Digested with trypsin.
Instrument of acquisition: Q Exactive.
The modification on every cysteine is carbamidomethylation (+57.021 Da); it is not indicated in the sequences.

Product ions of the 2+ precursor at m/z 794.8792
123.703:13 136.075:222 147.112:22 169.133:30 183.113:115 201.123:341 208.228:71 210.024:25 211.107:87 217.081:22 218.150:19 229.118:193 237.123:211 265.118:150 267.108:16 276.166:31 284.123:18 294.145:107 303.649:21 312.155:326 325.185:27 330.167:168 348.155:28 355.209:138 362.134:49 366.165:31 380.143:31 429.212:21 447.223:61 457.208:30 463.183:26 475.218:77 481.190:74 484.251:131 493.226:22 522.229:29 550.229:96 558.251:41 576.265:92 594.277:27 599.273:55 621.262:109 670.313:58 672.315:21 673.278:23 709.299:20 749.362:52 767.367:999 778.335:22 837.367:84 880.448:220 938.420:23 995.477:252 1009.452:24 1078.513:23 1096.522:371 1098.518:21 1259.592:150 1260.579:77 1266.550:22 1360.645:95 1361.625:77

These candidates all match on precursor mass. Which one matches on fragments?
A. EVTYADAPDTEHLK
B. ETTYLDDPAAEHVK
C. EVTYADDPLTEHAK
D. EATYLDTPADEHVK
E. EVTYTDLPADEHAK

Option E.

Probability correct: 0.99
Peak identities:
mz,ion
147.112,y1
218.150,y2
355.209,y3
484.251,y4
599.273,y5
670.313,y6
767.367,y7
880.448,y8
995.477,y9
1096.522,y10
1259.592,y11
1360.645,y12
229.118,b2
330.167,b3
493.226,b4
594.277,b5
709.299,b6
749.362,y7-H2O
1078.513,y10-H2O
672.315,y12-NH3^2
211.107,b2-H2O
312.155,b3-H2O
475.218,b4-H2O
576.265,b5-H2O
201.123,a2
217.081,int TD
237.123,int TY-CO
265.118,int TY
267.108,int EH
284.123,int PAD
348.155,int TYT-H2O
362.134,int YTD-H2O
366.165,int TYT
380.143,int YTD
481.190,int TYTD
550.229,int PADEH
621.262,int PADEHA
136.075,immonium Y